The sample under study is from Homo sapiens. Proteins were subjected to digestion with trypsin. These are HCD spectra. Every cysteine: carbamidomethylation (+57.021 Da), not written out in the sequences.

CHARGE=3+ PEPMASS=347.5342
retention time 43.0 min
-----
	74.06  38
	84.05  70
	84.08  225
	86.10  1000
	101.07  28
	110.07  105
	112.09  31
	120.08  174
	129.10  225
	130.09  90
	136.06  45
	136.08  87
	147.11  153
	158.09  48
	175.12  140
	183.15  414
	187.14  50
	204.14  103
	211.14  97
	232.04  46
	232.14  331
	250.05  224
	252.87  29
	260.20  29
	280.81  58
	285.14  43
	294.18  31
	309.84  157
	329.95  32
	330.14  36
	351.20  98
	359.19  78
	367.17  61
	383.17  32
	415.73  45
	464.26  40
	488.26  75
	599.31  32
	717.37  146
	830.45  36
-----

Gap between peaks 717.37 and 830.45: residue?
With a residue mass of 113.08, leucine or isoleucine (L/I) matches the gap of 113.08.

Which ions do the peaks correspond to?
86.10 imm. L/I
183.15 a2
84.08 imm. K-NH3
129.10 y1-H2O
120.08 imm. F
309.84 y8^3
147.11 y1
717.37 y6
110.07 imm. H
204.14 y2
351.20 y3
211.14 b2
130.09 y1-NH3
359.19 y6^2
488.26 y4
84.05 imm. Q-NH3
367.17 TQH internal
415.73 y7^2
285.14 HF internal
464.26 y8^2
74.06 y1^2
830.45 y7
101.07 imm. Q

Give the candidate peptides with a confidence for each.
LPITQHFGK (99%)